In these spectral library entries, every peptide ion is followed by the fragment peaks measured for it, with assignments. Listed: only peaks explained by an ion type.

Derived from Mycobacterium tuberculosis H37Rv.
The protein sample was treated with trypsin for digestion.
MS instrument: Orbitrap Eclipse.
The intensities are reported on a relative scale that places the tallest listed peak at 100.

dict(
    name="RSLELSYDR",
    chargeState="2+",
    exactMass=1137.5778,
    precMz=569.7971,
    ions=[(112.086, 6, "imm R-NH3"), (136.075, 30, "imm Y"), (157.108, 10, "y1-H2O"), (158.092, 14, "y1-NH3"), (173.128, 6, "SL-CO internal"), (175.118, 93, "y1"), (183.114, 5, "SL-H2O internal"), (201.123, 6, "SL internal"), (227.115, 6, "b2-NH3"), (273.119, 13, "y2-NH3"), (436.180, 7, "y3-NH3"), (469.240, 5, "b4-NH3"), (486.266, 20, "b4"), (560.789, 30, "precursor-H2O²⁺"), (561.283, 100, "precursor-NH3²⁺"), (582.317, 5, "b5-NH3"), (599.352, 17, "b5"), (653.325, 18, "y5"), (668.367, 8, "b6-H2O"), (669.356, 6, "b6-NH3"), (686.384, 14, "b6"), (782.362, 11, "y6"), (877.437, 26, "y7-H2O"), (895.449, 17, "y7"), (947.446, 18, "b8-NH3"), (964.473, 68, "b8"), (982.484, 43, "y8")]
)
Estimated probability: 99%

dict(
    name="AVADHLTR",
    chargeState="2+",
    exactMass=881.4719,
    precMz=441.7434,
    ions=[(110.071, 24, "imm H"), (143.118, 78, "a2"), (171.113, 22, "b2"), (175.119, 37, "y1"), (251.152, 10, "HL internal"), (263.659, 43, "y4²⁺"), (276.168, 9, "y2"), (321.174, 18, "y5²⁺"), (324.132, 12, "ADH internal"), (347.685, 9, "y6-H2O²⁺"), (356.692, 33, "y6²⁺"), (389.253, 21, "y3"), (406.220, 20, "y7²⁺"), (526.312, 66, "y4"), (641.338, 24, "y5"), (712.375, 100, "y6")]
)
Estimated probability: 99%

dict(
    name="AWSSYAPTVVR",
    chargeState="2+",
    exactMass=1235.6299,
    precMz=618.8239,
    ions=[(136.076, 44, "imm Y"), (159.091, 18, "imm W"), (175.119, 62, "y1"), (230.129, 32, "a2"), (258.125, 30, "b2"), (274.188, 18, "y2"), (571.358, 52, "y5"), (642.399, 34, "y6"), (805.458, 33, "y7"), (892.495, 34, "y8"), (979.521, 100, "y9")]
)
Estimated probability: 99%

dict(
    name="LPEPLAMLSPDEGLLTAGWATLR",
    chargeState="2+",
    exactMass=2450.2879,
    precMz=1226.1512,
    ions=[(175.119, 20, "y1"), (183.149, 53, "a2"), (211.144, 65, "b2"), (282.182, 100, "PLA internal"), (322.178, 13, "b3-H2O"), (324.156, 15, "PEP internal"), (340.186, 35, "b3"), (389.251, 11, "y3"), (409.247, 12, "a4"), (413.223, 49, "PLAM internal"), (437.240, 30, "b4"), (508.280, 37, "PEPLA internal"), (522.331, 20, "a5"), (526.309, 49, "PLAML internal"), (550.324, 24, "b5"), (593.367, 23, "a6"), (621.361, 26, "b6"), (703.385, 17, "y6"), (752.401, 46, "b7"), (988.557, 23, "y9"), (1158.665, 42, "y11"), (1287.708, 41, "y12"), (1499.787, 86, "y14"), (1586.814, 32, "y15"), (1587.831, 54, "y15 M+1")]
)
Estimated probability: 99%